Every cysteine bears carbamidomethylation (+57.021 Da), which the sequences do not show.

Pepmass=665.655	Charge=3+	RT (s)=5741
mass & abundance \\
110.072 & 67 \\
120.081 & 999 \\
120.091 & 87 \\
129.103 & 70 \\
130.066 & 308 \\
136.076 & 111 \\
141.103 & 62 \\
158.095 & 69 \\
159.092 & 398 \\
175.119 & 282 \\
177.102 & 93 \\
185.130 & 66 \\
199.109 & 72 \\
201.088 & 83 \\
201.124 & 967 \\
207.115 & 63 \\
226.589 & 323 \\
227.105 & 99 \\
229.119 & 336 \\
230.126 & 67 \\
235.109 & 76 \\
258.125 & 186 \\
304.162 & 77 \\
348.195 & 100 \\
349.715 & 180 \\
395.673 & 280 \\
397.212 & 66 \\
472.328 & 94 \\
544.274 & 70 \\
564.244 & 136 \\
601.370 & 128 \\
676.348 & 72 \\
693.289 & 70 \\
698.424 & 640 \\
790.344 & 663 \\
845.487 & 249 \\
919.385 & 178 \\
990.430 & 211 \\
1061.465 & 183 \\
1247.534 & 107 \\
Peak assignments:
y1 175.119
y2 304.162
y4 564.244
y5 693.289
y6 790.344
y6²⁺ 395.673
y7 919.385
y8 990.430
y9 1061.465
y10 1247.534
y1-NH3 158.095
int. EP-CO 199.109
int. AE 201.088
int. LS 201.124
int. SF-CO 207.115
int. EP 227.105
int. SF 235.109
int. WA 258.125
int. SFL 348.195
immonium F 120.081
immonium W 159.092
Best candidate: DVVSFLSWAAEPEMEER
ID confidence: high
Modified residues: none | Molecular formula: C88H131N21O30S | Theoretical neutral mass: 1993.9091 Da | Matched intensity: 63% | Bond coverage: 9 of 16 | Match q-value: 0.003 | Source protein: Cytochrome c1 2, heme protein, mitochondrial (CYC1-2, Q9FKS5) | Taxon: Arabidopsis thaliana | Observed mass: 1993.943 Da | Order taken from the database: D1-S7, M14-E15

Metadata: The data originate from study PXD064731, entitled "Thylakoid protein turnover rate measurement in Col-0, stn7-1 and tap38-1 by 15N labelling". The sample under study is from Arabidopsis thaliana. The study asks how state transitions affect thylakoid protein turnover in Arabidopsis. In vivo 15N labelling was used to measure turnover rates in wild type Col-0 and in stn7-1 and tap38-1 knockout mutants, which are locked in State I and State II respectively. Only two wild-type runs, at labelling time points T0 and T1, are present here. Sample conditions: strain: Col-0; genotype: wild type; treatment: 15N metabolic labelling. Protein digestion was performed with trypsin. Which instrument and fragmentation? Orbitrap Exploris 240 and HCD.